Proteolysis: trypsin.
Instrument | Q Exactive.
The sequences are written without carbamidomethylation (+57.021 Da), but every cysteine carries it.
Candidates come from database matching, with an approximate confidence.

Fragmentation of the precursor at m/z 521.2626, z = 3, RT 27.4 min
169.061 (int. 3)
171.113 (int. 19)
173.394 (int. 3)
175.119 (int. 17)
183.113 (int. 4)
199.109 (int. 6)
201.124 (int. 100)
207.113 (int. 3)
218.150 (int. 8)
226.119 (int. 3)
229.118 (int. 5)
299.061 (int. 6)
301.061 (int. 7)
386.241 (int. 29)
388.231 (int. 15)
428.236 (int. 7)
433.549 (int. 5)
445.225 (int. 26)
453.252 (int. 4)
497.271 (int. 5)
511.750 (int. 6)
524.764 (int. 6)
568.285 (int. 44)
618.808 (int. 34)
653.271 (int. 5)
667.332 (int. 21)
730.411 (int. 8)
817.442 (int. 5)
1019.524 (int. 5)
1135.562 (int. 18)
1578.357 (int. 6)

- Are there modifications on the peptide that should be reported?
  No, nothing to report.

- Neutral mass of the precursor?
  It is 1560.766 Da, since (m/z − 1.00728) × 3 gives that value.

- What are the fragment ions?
  218.150 y2, 386.241 y4, 730.411 y7, 817.442 y8, 524.764 y11^2, 1135.562 y12, 568.285 y12^2, 618.808 y13^2, 667.332 y14^2, 445.225 y14^3, 229.118 b2, 497.271 y5-H2O, 201.124 a2, 171.113 internal PT-CO, 199.109 internal PT

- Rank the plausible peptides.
    DLPTSGSSSSKEPAAK 0.99